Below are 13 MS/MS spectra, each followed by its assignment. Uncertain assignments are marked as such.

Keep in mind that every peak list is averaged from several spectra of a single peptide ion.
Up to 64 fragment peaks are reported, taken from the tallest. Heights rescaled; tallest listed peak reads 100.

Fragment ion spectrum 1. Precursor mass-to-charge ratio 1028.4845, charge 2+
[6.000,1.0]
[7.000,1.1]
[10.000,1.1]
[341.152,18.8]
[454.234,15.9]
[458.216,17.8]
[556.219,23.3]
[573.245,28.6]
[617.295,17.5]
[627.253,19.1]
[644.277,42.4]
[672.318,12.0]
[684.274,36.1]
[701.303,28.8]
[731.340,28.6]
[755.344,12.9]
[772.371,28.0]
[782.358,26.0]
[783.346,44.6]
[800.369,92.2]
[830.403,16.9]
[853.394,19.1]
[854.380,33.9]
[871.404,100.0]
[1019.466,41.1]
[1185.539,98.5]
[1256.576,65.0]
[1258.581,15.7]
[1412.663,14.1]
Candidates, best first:
1) QSLEDAGVAPEEVNYINAH, near certain
Intensity explained: 95%
Ions assigned:
[6.000,1.0] unknown
[7.000,1.1] unknown
[10.000,1.1] unknown
[341.152,18.8] y3
[454.234,15.9] y4
[458.216,17.8] b4
[556.219,23.3] b5-17
[573.245,28.6] b5
[617.295,17.5] y5
[627.253,19.1] b6-17
[644.277,42.4] b6
[672.318,12.0] unknown
[684.274,36.1] b7-17
[701.303,28.8] b7
[731.340,28.6] y6
[755.344,12.9] unknown
[772.371,28.0] a8
[782.358,26.0] b8-18
[783.346,44.6] b8-17
[800.369,92.2] b8
[830.403,16.9] y7
[853.394,19.1] b9-18
[854.380,33.9] b9-17
[871.404,100.0] b9
[1019.466,41.1] precursor-18^2
[1185.539,98.5] y10
[1256.576,65.0] y11
[1258.581,15.7] unknown
[1412.663,14.1] y13

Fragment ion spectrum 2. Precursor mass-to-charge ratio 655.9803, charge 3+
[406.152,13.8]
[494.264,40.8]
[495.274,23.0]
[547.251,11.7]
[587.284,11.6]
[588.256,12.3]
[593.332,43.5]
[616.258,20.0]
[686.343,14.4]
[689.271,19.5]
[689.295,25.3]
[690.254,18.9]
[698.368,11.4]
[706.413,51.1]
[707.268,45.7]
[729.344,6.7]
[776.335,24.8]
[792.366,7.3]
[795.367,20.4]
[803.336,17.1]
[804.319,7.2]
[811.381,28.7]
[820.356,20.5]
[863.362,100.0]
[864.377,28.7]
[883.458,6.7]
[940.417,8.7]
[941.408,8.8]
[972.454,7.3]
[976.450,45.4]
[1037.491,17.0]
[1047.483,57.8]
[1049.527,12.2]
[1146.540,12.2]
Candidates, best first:
1) QAAFEC(cam)LVAISSTYYDK, near certain
Intensity explained: 57%
Ions assigned:
[406.152,13.8] unknown
[494.264,40.8] unknown
[495.274,23.0] unknown
[547.251,11.7] b5
[587.284,11.6] unknown
[588.256,12.3] y4
[593.332,43.5] unknown
[616.258,20.0] unknown
[686.343,14.4] unknown
[689.271,19.5] b6-18
[689.295,25.3] y5
[690.254,18.9] b6-17
[698.368,11.4] unknown
[706.413,51.1] unknown
[707.268,45.7] b6
[729.344,6.7] unknown
[776.335,24.8] y6
[792.366,7.3] a7
[795.367,20.4] unknown
[803.336,17.1] b7-17
[804.319,7.2] unknown
[811.381,28.7] unknown
[820.356,20.5] b7
[863.362,100.0] y7
[864.377,28.7] y7 M+1
[883.458,6.7] unknown
[940.417,8.7] unknown
[941.408,8.8] unknown
[972.454,7.3] b9-18
[976.450,45.4] y8
[1037.491,17.0] unknown
[1047.483,57.8] y9
[1049.527,12.2] unknown
[1146.540,12.2] y10

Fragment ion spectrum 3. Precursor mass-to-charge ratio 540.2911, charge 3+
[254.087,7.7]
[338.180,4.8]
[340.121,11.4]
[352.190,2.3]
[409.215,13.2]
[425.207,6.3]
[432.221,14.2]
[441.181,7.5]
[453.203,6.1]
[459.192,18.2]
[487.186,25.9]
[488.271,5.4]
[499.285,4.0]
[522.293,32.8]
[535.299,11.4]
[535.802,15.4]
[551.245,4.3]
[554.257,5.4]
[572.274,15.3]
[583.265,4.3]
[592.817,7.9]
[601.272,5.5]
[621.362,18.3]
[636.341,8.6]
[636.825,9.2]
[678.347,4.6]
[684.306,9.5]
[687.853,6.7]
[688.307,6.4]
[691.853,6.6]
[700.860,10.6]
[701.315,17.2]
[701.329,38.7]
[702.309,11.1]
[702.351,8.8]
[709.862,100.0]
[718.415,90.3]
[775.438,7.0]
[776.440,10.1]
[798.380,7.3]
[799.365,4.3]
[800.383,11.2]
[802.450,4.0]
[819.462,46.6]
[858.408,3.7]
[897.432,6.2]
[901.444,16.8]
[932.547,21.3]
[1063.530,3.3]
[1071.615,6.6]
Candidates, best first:
1) SIFSDHLTPVLAYR, near certain
Intensity explained: 61%
Ions assigned:
[254.087,7.7] unknown
[338.180,4.8] y2
[340.121,11.4] internal-SDH
[352.190,2.3] internal-HLT
[409.215,13.2] y3
[425.207,6.3] unknown
[432.221,14.2] unknown
[441.181,7.5] unknown
[453.203,6.1] internal-SDHL
[459.192,18.2] unknown
[487.186,25.9] internal-FSDH
[488.271,5.4] unknown
[499.285,4.0] unknown
[522.293,32.8] y4
[535.299,11.4] y9^2
[535.802,15.4] unknown
[551.245,4.3] unknown
[554.257,5.4] unknown
[572.274,15.3] unknown
[583.265,4.3] unknown
[592.817,7.9] y10^2
[601.272,5.5] unknown
[621.362,18.3] y5
[636.341,8.6] y11^2
[636.825,9.2] unknown
[678.347,4.6] unknown
[684.306,9.5] unknown
[687.853,6.7] unknown
[688.307,6.4] unknown
[691.853,6.6] unknown
[700.860,10.6] y12-18^2
[701.315,17.2] unknown
[701.329,38.7] unknown
[702.309,11.1] unknown
[702.351,8.8] unknown
[709.862,100.0] y12^2
[718.415,90.3] y6
[775.438,7.0] unknown
[776.440,10.1] unknown
[798.380,7.3] unknown
[799.365,4.3] unknown
[800.383,11.2] b7
[802.450,4.0] unknown
[819.462,46.6] y7
[858.408,3.7] unknown
[897.432,6.2] unknown
[901.444,16.8] b8
[932.547,21.3] y8
[1063.530,3.3] unknown
[1071.615,6.6] unknown

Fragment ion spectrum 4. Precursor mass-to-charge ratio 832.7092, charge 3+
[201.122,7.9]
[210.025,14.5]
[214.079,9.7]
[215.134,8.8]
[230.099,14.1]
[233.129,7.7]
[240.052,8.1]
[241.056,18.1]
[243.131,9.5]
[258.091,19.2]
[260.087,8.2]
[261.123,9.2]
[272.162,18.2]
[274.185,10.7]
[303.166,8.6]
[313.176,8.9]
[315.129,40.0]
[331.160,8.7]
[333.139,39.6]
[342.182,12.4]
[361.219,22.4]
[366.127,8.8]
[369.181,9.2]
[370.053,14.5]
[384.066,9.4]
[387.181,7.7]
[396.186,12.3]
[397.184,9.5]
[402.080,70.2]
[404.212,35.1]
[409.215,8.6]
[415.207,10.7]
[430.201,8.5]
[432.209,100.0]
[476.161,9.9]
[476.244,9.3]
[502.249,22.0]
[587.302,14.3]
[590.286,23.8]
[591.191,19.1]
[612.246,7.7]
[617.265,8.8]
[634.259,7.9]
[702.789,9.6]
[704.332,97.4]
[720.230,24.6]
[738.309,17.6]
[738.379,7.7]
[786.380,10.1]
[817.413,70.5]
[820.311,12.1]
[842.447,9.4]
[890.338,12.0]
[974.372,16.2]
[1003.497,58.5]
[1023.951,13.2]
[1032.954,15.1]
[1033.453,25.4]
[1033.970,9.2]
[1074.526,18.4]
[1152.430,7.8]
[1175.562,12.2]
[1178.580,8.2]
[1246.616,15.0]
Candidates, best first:
1) TSSGVPC(cam)MSDEVATAWLNNN(deam)SVR, very likely
Intensity explained: 66%
Ions assigned:
[201.122,7.9] unknown
[210.025,14.5] unknown
[214.079,9.7] unknown
[215.134,8.8] unknown
[230.099,14.1] internal-PC(cam)-28
[233.129,7.7] unknown
[240.052,8.1] unknown
[241.056,18.1] unknown
[243.131,9.5] unknown
[258.091,19.2] internal-PC(cam)
[260.087,8.2] unknown
[261.123,9.2] unknown
[272.162,18.2] internal-VAT
[274.185,10.7] y2
[303.166,8.6] unknown
[313.176,8.9] unknown
[315.129,40.0] b4-18
[331.160,8.7] internal-SSGV
[333.139,39.6] b4
[342.182,12.4] unknown
[361.219,22.4] y3
[366.127,8.8] unknown
[369.181,9.2] unknown
[370.053,14.5] unknown
[384.066,9.4] unknown
[387.181,7.7] unknown
[396.186,12.3] unknown
[397.184,9.5] unknown
[402.080,70.2] unknown
[404.212,35.1] a5
[409.215,8.6] y7^2
[415.207,10.7] unknown
[430.201,8.5] internal-ATAW
[432.209,100.0] b5
[476.161,9.9] internal-PC(cam)MS
[476.244,9.3] y4
[502.249,22.0] y8^2
[587.302,14.3] unknown
[590.286,23.8] y5
[591.191,19.1] internal-PC(cam)MSD
[612.246,7.7] unknown
[617.265,8.8] unknown
[634.259,7.9] unknown
[702.789,9.6] unknown
[704.332,97.4] y6
[720.230,24.6] internal-PC(cam)MSDE
[738.309,17.6] unknown
[738.379,7.7] unknown
[786.380,10.1] y14-18^2
[817.413,70.5] y7
[820.311,12.1] b8
[842.447,9.4] unknown
[890.338,12.0] unknown
[974.372,16.2] unknown
[1003.497,58.5] y8
[1023.951,13.2] y18-18^2
[1032.954,15.1] y18^2
[1033.453,25.4] y18^2 M+1
[1033.970,9.2] y18^2 M+2
[1074.526,18.4] y9
[1152.430,7.8] unknown
[1175.562,12.2] y10
[1178.580,8.2] unknown
[1246.616,15.0] y11

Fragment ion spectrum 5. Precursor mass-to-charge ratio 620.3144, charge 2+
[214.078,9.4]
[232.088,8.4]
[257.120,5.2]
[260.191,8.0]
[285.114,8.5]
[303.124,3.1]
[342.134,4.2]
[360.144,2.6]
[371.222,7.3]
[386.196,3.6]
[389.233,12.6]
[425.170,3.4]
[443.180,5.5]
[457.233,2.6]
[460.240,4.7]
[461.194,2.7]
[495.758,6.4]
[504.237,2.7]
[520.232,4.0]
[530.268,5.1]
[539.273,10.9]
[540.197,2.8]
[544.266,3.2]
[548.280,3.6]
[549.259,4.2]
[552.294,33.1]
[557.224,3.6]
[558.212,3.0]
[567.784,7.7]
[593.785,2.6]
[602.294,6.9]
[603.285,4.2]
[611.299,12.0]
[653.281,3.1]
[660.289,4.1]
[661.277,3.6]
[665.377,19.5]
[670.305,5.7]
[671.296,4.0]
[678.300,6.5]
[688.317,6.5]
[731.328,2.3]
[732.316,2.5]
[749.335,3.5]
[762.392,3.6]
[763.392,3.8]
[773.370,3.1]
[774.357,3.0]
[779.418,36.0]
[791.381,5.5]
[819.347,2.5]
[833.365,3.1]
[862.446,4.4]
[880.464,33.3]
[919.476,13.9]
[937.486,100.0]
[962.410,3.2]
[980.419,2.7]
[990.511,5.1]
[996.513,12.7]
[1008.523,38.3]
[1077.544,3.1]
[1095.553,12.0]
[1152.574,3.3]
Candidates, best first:
1) SGSAGTNLYELK, near certain
Intensity explained: 82%
Ions assigned:
[214.078,9.4] b3-18
[232.088,8.4] b3
[257.120,5.2] unknown
[260.191,8.0] y2
[285.114,8.5] b4-18
[303.124,3.1] b4
[342.134,4.2] b5-18
[360.144,2.6] b5
[371.222,7.3] y3-18
[386.196,3.6] internal-GTNL
[389.233,12.6] y3
[425.170,3.4] unknown
[443.180,5.5] b6-18
[457.233,2.6] unknown
[460.240,4.7] y8-18^2
[461.194,2.7] b6
[495.758,6.4] y9-18^2
[504.237,2.7] unknown
[520.232,4.0] internal-NLYE
[530.268,5.1] unknown
[539.273,10.9] y10-18^2
[540.197,2.8] unknown
[544.266,3.2] unknown
[548.280,3.6] y10^2
[549.259,4.2] unknown
[552.294,33.1] y4
[557.224,3.6] b7-18
[558.212,3.0] b7-17
[567.784,7.7] y11-18^2
[593.785,2.6] unknown
[602.294,6.9] unknown
[603.285,4.2] unknown
[611.299,12.0] precursor-18^2
[653.281,3.1] unknown
[660.289,4.1] unknown
[661.277,3.6] unknown
[665.377,19.5] y5
[670.305,5.7] b8-18
[671.296,4.0] b8-17
[678.300,6.5] unknown
[688.317,6.5] b8
[731.328,2.3] unknown
[732.316,2.5] unknown
[749.335,3.5] unknown
[762.392,3.6] y6-17
[763.392,3.8] unknown
[773.370,3.1] unknown
[774.357,3.0] unknown
[779.418,36.0] y6
[791.381,5.5] unknown
[819.347,2.5] unknown
[833.365,3.1] b9-18
[862.446,4.4] y7-18
[880.464,33.3] y7
[919.476,13.9] y8-18
[937.486,100.0] y8
[962.410,3.2] b10-18
[980.419,2.7] b10
[990.511,5.1] y9-18
[996.513,12.7] unknown
[1008.523,38.3] y9
[1077.544,3.1] y10-18
[1095.553,12.0] y10
[1152.574,3.3] y11

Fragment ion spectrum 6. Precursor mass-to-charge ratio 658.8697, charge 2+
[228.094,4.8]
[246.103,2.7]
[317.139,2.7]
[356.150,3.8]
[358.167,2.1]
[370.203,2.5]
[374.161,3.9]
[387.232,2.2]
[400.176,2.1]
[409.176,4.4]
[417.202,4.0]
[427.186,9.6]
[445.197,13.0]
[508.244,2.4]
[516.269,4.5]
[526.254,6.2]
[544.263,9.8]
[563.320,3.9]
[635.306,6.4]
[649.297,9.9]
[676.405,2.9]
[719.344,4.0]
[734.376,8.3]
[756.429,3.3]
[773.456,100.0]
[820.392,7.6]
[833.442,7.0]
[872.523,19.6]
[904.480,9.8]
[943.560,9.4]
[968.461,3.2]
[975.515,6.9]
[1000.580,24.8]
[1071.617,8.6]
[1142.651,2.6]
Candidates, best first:
1) SSAAGAVPLFQLR, near certain
Intensity explained: 76%
Ions assigned:
[228.094,4.8] b3-18
[246.103,2.7] b3
[317.139,2.7] b4
[356.150,3.8] b5-18
[358.167,2.1] unknown
[370.203,2.5] unknown
[374.161,3.9] b5
[387.232,2.2] y6^2
[400.176,2.1] unknown
[409.176,4.4] unknown
[417.202,4.0] a6
[427.186,9.6] b6-18
[445.197,13.0] b6
[508.244,2.4] unknown
[516.269,4.5] a7
[526.254,6.2] b7-18
[544.263,9.8] b7
[563.320,3.9] y4
[635.306,6.4] unknown
[649.297,9.9] unknown
[676.405,2.9] y5
[719.344,4.0] unknown
[734.376,8.3] unknown
[756.429,3.3] y6-17
[773.456,100.0] y6
[820.392,7.6] unknown
[833.442,7.0] unknown
[872.523,19.6] y7
[904.480,9.8] unknown
[943.560,9.4] y8
[968.461,3.2] unknown
[975.515,6.9] unknown
[1000.580,24.8] y9
[1071.617,8.6] y10
[1142.651,2.6] y11

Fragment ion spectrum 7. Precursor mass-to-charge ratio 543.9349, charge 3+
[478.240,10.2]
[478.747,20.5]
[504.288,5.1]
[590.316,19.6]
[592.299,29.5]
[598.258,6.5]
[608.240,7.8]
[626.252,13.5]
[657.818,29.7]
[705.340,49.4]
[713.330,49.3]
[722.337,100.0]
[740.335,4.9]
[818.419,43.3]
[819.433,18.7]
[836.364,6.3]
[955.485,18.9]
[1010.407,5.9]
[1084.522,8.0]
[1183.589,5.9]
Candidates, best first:
1) SVEMVEHIDSSIQR, near certain
Intensity explained: 84%
Ions assigned:
[478.240,10.2] y8^2
[478.747,20.5] unknown
[504.288,5.1] unknown
[590.316,19.6] y5
[592.299,29.5] y10^2
[598.258,6.5] unknown
[608.240,7.8] unknown
[626.252,13.5] unknown
[657.818,29.7] y11^2
[705.340,49.4] y6
[713.330,49.3] y12-18^2
[722.337,100.0] y12^2
[740.335,4.9] unknown
[818.419,43.3] y7
[819.433,18.7] y7 M+1
[836.364,6.3] unknown
[955.485,18.9] y8
[1010.407,5.9] unknown
[1084.522,8.0] y9
[1183.589,5.9] y10

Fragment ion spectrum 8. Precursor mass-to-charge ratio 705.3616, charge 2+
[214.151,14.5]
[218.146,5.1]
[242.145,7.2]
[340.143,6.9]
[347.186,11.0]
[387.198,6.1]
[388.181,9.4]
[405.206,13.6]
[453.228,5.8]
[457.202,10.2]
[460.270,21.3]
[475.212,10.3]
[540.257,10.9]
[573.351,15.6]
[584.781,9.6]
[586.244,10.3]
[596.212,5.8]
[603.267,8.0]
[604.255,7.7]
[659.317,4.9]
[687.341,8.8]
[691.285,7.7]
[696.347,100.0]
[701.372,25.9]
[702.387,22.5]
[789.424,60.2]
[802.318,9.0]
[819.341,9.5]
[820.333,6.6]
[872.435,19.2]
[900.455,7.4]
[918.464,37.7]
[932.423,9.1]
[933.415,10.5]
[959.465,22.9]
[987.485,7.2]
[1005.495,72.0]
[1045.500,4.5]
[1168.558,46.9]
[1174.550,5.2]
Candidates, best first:
1) QLYSESEILEAK, near certain
Intensity explained: 80%
Ions assigned:
[214.151,14.5] a2
[218.146,5.1] y2
[242.145,7.2] b2
[340.143,6.9] unknown
[347.186,11.0] y3
[387.198,6.1] b3-18
[388.181,9.4] b3-17
[405.206,13.6] b3
[453.228,5.8] unknown
[457.202,10.2] unknown
[460.270,21.3] y4
[475.212,10.3] b4-17
[540.257,10.9] unknown
[573.351,15.6] y5
[584.781,9.6] y10^2
[586.244,10.3] unknown
[596.212,5.8] unknown
[603.267,8.0] b5-18
[604.255,7.7] b5-17
[659.317,4.9] unknown
[687.341,8.8] unknown
[691.285,7.7] b6-17
[696.347,100.0] precursor-18^2
[701.372,25.9] unknown
[702.387,22.5] y6
[789.424,60.2] y7
[802.318,9.0] unknown
[819.341,9.5] b7-18
[820.333,6.6] b7-18 M+1
[872.435,19.2] unknown
[900.455,7.4] y8-18
[918.464,37.7] y8
[932.423,9.1] b8-18
[933.415,10.5] b8-18 M+1
[959.465,22.9] unknown
[987.485,7.2] y9-18
[1005.495,72.0] y9
[1045.500,4.5] b9-18
[1168.558,46.9] y10
[1174.550,5.2] b10-18

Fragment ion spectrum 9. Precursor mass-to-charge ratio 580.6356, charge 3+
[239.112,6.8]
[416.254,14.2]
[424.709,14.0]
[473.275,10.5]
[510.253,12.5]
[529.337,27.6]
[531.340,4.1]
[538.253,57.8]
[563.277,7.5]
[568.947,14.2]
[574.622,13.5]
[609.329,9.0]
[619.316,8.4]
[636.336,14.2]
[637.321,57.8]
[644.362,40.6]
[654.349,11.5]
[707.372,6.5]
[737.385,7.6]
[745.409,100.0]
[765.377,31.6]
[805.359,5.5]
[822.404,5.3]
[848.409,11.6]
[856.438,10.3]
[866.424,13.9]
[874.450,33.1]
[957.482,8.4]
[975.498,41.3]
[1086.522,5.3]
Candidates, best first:
1) THLGEVQTETDLQIR, near certain
Intensity explained: 87%
Ions assigned:
[239.112,6.8] b2
[416.254,14.2] y3
[424.709,14.0] b8-18^2
[473.275,10.5] unknown
[510.253,12.5] a5
[529.337,27.6] y4
[531.340,4.1] unknown
[538.253,57.8] b5
[563.277,7.5] unknown
[568.947,14.2] unknown
[574.622,13.5] precursor-18^3
[609.329,9.0] a6
[619.316,8.4] b6-18
[636.336,14.2] unknown
[637.321,57.8] b6
[644.362,40.6] y5
[654.349,11.5] unknown
[707.372,6.5] unknown
[737.385,7.6] a7
[745.409,100.0] y6
[765.377,31.6] b7
[805.359,5.5] unknown
[822.404,5.3] unknown
[848.409,11.6] b8-18
[856.438,10.3] y7-18
[866.424,13.9] b8
[874.450,33.1] y7
[957.482,8.4] y8-18
[975.498,41.3] y8
[1086.522,5.3] y9-17

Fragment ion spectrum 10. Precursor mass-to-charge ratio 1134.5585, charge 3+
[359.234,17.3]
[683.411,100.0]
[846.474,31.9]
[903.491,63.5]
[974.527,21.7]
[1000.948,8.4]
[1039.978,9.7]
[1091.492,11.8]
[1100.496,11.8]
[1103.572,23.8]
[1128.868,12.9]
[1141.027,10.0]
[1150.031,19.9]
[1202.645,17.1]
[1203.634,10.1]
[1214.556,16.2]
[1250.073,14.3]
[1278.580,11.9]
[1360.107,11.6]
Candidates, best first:
1) SIATWLQDNHDGSTGLSTDSLVEAGYPGAVALR, toss-up
Ions assigned:
[359.234,17.3] y3
[683.411,100.0] y7
[846.474,31.9] y8
[903.491,63.5] y9
[974.527,21.7] y10
[1000.948,8.4] unknown
[1039.978,9.7] unknown
[1091.492,11.8] b21-18^2
[1100.496,11.8] b21^2
[1103.572,23.8] y11
[1128.868,12.9] precursor-17^3
[1141.027,10.0] b22-18^2
[1150.031,19.9] b22^2
[1202.645,17.1] y12
[1203.634,10.1] y12 M+1
[1214.556,16.2] b23^2
[1250.073,14.3] b24^2
[1278.580,11.9] b25^2
[1360.107,11.6] b26^2

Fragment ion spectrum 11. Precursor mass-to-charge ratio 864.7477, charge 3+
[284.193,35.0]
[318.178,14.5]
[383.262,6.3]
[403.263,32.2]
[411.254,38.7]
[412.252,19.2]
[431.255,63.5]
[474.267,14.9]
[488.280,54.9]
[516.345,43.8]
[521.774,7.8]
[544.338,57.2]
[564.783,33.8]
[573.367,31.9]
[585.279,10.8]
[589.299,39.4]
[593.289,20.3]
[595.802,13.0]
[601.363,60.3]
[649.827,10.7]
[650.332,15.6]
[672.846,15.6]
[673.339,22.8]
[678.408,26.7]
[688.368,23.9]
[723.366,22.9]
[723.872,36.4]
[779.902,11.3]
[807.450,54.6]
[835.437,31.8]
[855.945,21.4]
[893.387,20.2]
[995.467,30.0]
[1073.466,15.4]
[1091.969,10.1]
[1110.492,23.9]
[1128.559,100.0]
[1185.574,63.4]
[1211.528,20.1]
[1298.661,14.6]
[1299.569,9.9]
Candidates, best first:
1) TPLVPAVEPSSESSTDC(cam)FVDWLR, very likely
Intensity explained: 32%
Ions assigned:
[284.193,35.0] a3
[318.178,14.5] unknown
[383.262,6.3] a4
[403.263,32.2] unknown
[411.254,38.7] b4
[412.252,19.2] b4 M+1
[431.255,63.5] unknown
[474.267,14.9] y3
[488.280,54.9] unknown
[516.345,43.8] unknown
[521.774,7.8] unknown
[544.338,57.2] unknown
[564.783,33.8] unknown
[573.367,31.9] unknown
[585.279,10.8] unknown
[589.299,39.4] y4
[593.289,20.3] unknown
[595.802,13.0] unknown
[601.363,60.3] unknown
[649.827,10.7] unknown
[650.332,15.6] unknown
[672.846,15.6] unknown
[673.339,22.8] unknown
[678.408,26.7] b7
[688.368,23.9] y5
[723.366,22.9] unknown
[723.872,36.4] unknown
[779.902,11.3] unknown
[807.450,54.6] b8
[835.437,31.8] y6
[855.945,21.4] unknown
[893.387,20.2] y15^2
[995.467,30.0] y7
[1073.466,15.4] unknown
[1091.969,10.1] unknown
[1110.492,23.9] y8
[1128.559,100.0] unknown
[1185.574,63.4] unknown
[1211.528,20.1] y9
[1298.661,14.6] unknown
[1299.569,9.9] unknown

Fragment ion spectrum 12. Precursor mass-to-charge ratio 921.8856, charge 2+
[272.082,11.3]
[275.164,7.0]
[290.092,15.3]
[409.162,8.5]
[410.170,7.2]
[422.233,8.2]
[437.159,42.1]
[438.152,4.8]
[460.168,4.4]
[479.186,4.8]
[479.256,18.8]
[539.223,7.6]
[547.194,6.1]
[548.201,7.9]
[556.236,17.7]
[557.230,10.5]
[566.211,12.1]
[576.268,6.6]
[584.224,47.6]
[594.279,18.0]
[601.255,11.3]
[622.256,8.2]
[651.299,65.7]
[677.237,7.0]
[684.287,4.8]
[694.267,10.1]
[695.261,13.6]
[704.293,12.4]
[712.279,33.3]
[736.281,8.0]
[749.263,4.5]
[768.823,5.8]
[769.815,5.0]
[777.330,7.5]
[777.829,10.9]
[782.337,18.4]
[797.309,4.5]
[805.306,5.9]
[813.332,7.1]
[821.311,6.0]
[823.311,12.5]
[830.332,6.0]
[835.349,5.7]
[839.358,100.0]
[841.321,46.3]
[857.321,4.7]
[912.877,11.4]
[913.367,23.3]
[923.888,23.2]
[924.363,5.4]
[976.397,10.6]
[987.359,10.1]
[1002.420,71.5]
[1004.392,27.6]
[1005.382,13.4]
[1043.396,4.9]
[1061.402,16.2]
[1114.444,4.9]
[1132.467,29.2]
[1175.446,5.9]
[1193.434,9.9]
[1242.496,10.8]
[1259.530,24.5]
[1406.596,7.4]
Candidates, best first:
1) SSDFFQEYGMGN(deam)GFQK, near certain
Intensity explained: 80%
Ions assigned:
[272.082,11.3] b3-18
[275.164,7.0] y2
[290.092,15.3] b3
[409.162,8.5] a4
[410.170,7.2] internal-DFF
[422.233,8.2] y3
[437.159,42.1] b4
[438.152,4.8] unknown
[460.168,4.4] unknown
[479.186,4.8] unknown
[479.256,18.8] y4
[539.223,7.6] unknown
[547.194,6.1] unknown
[548.201,7.9] unknown
[556.236,17.7] a5
[557.230,10.5] y10-18^2
[566.211,12.1] b5-18
[576.268,6.6] unknown
[584.224,47.6] b5
[594.279,18.0] y5
[601.255,11.3] unknown
[622.256,8.2] unknown
[651.299,65.7] y6
[677.237,7.0] unknown
[684.287,4.8] a6
[694.267,10.1] b6-18
[695.261,13.6] b6-17
[704.293,12.4] unknown
[712.279,33.3] b6
[736.281,8.0] unknown
[749.263,4.5] unknown
[768.823,5.8] y13-17^2
[769.815,5.0] unknown
[777.330,7.5] y13^2
[777.829,10.9] y13^2 M+1
[782.337,18.4] y7
[797.309,4.5] unknown
[805.306,5.9] unknown
[813.332,7.1] a7
[821.311,6.0] unknown
[823.311,12.5] b7-18
[830.332,6.0] unknown
[835.349,5.7] unknown
[839.358,100.0] y8
[841.321,46.3] b7
[857.321,4.7] unknown
[912.877,11.4] precursor-18^2
[913.367,23.3] precursor-17^2
[923.888,23.2] unknown
[924.363,5.4] unknown
[976.397,10.6] a8
[987.359,10.1] b8-17
[1002.420,71.5] y9
[1004.392,27.6] b8
[1005.382,13.4] b8 M+1
[1043.396,4.9] b9-18
[1061.402,16.2] b9
[1114.444,4.9] y10-17
[1132.467,29.2] unknown
[1175.446,5.9] unknown
[1193.434,9.9] unknown
[1242.496,10.8] y11-17
[1259.530,24.5] y11
[1406.596,7.4] y12

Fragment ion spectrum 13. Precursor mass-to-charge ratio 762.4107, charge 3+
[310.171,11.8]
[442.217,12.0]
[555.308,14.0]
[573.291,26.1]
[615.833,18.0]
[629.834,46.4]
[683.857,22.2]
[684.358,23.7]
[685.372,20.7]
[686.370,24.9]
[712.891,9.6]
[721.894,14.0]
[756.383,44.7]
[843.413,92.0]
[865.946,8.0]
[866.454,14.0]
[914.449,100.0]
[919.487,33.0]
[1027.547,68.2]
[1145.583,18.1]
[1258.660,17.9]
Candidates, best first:
1) SGSPLINHIPEIIASGFLEYK, very likely
Intensity explained: 85%
Ions assigned:
[310.171,11.8] y2
[442.217,12.0] unknown
[555.308,14.0] b6
[573.291,26.1] b11^2
[615.833,18.0] unknown
[629.834,46.4] b12^2
[683.857,22.2] y12^2
[684.358,23.7] y12^2 M+1
[685.372,20.7] y18^3
[686.370,24.9] b13^2
[712.891,9.6] b14-18^2
[721.894,14.0] b14^2
[756.383,44.7] y6
[843.413,92.0] y7
[865.946,8.0] y15^2
[866.454,14.0] y15^2 M+1
[914.449,100.0] y8
[919.487,33.0] b9
[1027.547,68.2] unknown
[1145.583,18.1] b11
[1258.660,17.9] b12

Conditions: This sample is of Zea mays origin. The fragments were produced by CID.